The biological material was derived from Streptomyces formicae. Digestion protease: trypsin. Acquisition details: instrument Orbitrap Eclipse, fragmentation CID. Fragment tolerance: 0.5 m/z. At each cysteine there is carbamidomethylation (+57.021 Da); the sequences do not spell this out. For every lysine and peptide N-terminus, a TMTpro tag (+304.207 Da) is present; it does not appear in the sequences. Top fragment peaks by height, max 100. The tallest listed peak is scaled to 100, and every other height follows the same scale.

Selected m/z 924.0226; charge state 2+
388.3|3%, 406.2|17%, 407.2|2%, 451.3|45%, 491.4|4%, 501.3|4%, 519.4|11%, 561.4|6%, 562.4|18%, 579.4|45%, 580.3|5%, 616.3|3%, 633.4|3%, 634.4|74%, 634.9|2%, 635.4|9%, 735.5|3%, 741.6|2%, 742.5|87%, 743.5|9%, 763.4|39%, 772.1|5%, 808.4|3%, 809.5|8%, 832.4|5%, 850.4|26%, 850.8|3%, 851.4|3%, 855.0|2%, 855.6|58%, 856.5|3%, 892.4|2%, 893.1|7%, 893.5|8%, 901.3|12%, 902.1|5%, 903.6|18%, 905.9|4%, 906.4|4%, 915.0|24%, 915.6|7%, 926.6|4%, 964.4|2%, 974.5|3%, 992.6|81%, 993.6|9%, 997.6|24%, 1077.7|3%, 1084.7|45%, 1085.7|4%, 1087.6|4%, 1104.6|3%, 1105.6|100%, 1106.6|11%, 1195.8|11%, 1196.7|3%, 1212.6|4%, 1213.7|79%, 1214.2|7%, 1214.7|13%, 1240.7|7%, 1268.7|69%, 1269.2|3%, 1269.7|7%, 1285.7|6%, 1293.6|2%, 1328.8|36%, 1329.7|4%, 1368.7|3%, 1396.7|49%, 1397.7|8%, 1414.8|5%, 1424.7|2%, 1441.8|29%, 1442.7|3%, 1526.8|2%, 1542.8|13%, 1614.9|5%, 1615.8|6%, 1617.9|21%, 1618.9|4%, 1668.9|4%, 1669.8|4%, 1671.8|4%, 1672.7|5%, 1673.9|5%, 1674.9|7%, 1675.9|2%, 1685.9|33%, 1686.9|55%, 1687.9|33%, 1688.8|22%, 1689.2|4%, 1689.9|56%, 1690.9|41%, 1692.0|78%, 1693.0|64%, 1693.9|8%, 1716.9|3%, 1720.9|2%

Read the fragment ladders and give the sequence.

The neutral mass of the precursor (m/z 924.0226, 2+) is 1846.031 Da.

y series, read from the C-terminus, beginning at water plus a proton (19.018):
y1 451.3: +432.3 = K(+304.21)
y2 579.4: +128.1 = Q
y3 742.5: +163.1 = Y
y4 855.6: +113.1 = L/I
y5 926.6: +71.0 = A
y6 997.6: +71.0 = A
y7 1084.7: +87.1 = S
y8 1213.7: +129.0 = E
y9 1328.8: +115.1 = D
y10 1441.8: +113.0 = L/I
From the final y ion to the whole peptide (MH+): 405.2 = T with the terminal +304.21

b-ion ladder, read starting at the N-terminus, from a single proton (1.007):
b1 406.2: +405.2 = T with the terminal +304.21
b2 519.4: +113.2 = L/I
b3 634.4: +115.0 = D
b4 763.4: +129.0 = E
b5 850.4: +87.0 = S
b7 992.6: +142.2 = tentatively A + A
b8 1105.6: +113.0 = L/I
b9 1268.7: +163.1 = Y
b10 1396.7: +128.0 = Q
Subtract the last b ion from the whole peptide (MH+, less water): 432.3 = K(+304.21)

The matched sequence, TIDESAALYQK, has a theoretical mass of 1846.033 Da. The masses do not tell L from I, so that choice is not read from the ladders.

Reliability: very high, 99%
Assignments:
451.3	y1
579.4	y2
742.5	y3
855.6	y4
926.6	y5
997.6	y6
1084.7	y7
1213.7	y8
1328.8	y9
1441.8	y10
406.2	b1
519.4	b2
634.4	b3
763.4	b4
850.4	b5
992.6	b7
1105.6	b8
1268.7	b9
1396.7	b10
561.4	y2-18
562.4	y2-17
1195.8	y8-18
1424.7	y10-17
501.3	b2-18
616.3	b3-18
832.4	b5-18
903.6	b6-18
974.5	b7-18
1087.6	b8-18
491.4	a2
735.5	a4
893.5	a6
1077.7	a8
1240.7	a9
915.0	precursor-18^2
407.2	b1 13C
580.3	y2 13C
743.5	y3 13C
856.5	y4 13C
993.6	b7 13C
1085.7	y7 13C
1106.6	b8 13C
1329.7	y9 13C
1397.7	b10 13C
1442.7	y10 13C